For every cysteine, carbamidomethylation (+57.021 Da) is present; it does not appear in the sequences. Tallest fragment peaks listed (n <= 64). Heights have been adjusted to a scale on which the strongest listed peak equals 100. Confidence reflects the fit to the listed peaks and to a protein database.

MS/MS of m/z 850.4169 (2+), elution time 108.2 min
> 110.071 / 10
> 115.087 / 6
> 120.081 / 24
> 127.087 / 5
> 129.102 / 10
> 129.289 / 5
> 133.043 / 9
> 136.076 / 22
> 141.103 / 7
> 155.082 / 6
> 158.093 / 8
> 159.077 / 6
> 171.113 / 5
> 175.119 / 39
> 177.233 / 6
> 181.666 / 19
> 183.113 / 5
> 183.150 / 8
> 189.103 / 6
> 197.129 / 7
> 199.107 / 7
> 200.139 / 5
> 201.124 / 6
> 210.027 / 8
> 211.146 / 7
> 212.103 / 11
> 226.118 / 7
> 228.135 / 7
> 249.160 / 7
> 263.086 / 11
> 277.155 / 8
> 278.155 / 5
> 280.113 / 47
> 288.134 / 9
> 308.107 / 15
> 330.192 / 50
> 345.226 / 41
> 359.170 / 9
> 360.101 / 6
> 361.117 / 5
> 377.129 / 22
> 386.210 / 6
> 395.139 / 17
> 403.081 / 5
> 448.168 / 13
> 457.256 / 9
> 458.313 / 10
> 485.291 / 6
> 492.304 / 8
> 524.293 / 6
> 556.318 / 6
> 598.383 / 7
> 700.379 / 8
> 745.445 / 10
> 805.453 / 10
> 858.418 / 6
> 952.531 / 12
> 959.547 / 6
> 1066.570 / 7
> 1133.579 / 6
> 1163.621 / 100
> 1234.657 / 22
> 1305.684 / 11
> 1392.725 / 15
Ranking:
1. CFSAAPNFAFELAVR (prob. 99%)
Mods: only the fixed ones; Molecular formula: C78H114N20O21S; Calculated monoisotopic mass: 1698.8188 Da; Precursor error: +0.3 ppm; Bonds covered: 10 of 14; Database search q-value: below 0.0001; Protein's organism: Mycobacterium tuberculosis; Precursor neutral mass: 1698.819 Da
Peaks accounted for:
1163.621 → y10
280.113 → a2
345.226 → y3
175.119 → y1
120.081 → F immonium
1234.657 → y11
377.129 → b3-H2O
395.139 → b3
1392.725 → y13
308.107 → b2
448.168 → b4-H2O
952.531 → y8
1305.684 → y12
212.103 → internal-PN
458.313 → y4
805.453 → y7
133.043 → a1
359.170 → internal-PNF
158.093 → y1-NH3
1066.570 → y9
159.077 → internal-SA
171.113 → internal-AV

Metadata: Taxonomy: Mycobacterium tuberculosis H37Rv. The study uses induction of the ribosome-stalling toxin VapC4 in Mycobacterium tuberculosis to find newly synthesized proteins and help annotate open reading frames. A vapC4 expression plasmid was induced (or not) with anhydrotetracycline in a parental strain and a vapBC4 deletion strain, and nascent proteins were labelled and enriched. The peptides come from proteins digested with trypsin. Acquisition was done on Orbitrap Eclipse.